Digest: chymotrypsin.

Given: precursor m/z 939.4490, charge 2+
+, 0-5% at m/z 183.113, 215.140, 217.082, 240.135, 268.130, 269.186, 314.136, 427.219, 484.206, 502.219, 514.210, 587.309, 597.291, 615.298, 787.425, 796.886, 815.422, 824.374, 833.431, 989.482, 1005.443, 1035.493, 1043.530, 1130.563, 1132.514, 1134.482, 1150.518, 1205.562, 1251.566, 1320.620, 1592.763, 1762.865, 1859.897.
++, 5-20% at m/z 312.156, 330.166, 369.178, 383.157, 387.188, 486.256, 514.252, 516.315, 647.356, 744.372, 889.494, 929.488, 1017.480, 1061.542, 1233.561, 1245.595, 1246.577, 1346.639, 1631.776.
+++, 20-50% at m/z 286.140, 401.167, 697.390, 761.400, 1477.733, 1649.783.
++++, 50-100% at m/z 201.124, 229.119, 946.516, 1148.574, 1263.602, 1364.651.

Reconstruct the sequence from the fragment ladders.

At charge 2+, a precursor m/z of 939.4490 gives a neutral mass of 1876.883 Da.

The y series is read from the C-terminus and starts from water plus a proton (19.018):
y 516.315: +497.297 = a gap (residues unknown)
y 647.356: +131.041 = M
y 761.400: +114.044 = N
y 889.494: +128.094 = K
y 946.516: +57.022 = G
y 1061.542: +115.026 = D
y 1148.574: +87.032 = S
y 1263.602: +115.028 = D
y 1364.651: +101.049 = T
y 1477.733: +113.082 = L/I
y 1592.763: +115.030 = D
y 1649.783: +57.020 = G
y 1762.865: +113.082 = L/I
The whole peptide (MH+) lies 115.03 above the last y ion, matching D

Stepping through the b ions from the N-terminus, beginning from a proton (1.007):
b2 229.119: +228.112 = a gap that may be D + L/I, or E + V, or M + P (this step gives no order)
b3 286.140: +57.021 = G
b4 401.167: +115.027 = D
b5 514.252: +113.085 = L/I
b6 615.298: +101.046 = T

That gives DLGDLTDSDGKNM<497.297>; these steps do not settle the rest. I and L are not distinguished.

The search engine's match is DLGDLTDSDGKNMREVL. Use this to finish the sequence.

- REVL: calculated 497.296, observed 497.297
Total: 1876.884 Da calculated, 1876.883 Da from the precursor.

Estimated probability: 99%
Peak identities: 201.124: a2, 215.140: int(LT), 217.082: int(TD), 229.119: b2, 268.130: b3-H2O, 286.140: b3, 312.156: int(DLT-H2O), 330.166: int(DLT), 383.157: b4-H2O, 387.188: int(GDLT), 401.167: b4, 486.256: a5, 514.252: b5, 516.315: y4, 587.309: a6, 597.291: b6-H2O, 615.298: b6, 647.356: y5, 744.372: y6-NH3, 761.400: y6, 796.886: y14²⁺, 824.374: b15²⁺, 889.494: y7, 929.488: y8-NH3, 946.516: y8, 1043.530: y9-H2O, 1061.542: y9, 1130.563: y10-H2O, 1148.574: y10, 1245.595: y11-H2O, 1246.577: y11-NH3, 1263.602: y11, 1346.639: y12-H2O, 1364.651: y12, 1477.733: y13, 1592.763: y14, 1631.776: y15-H2O, 1649.783: y15, 1762.865: y16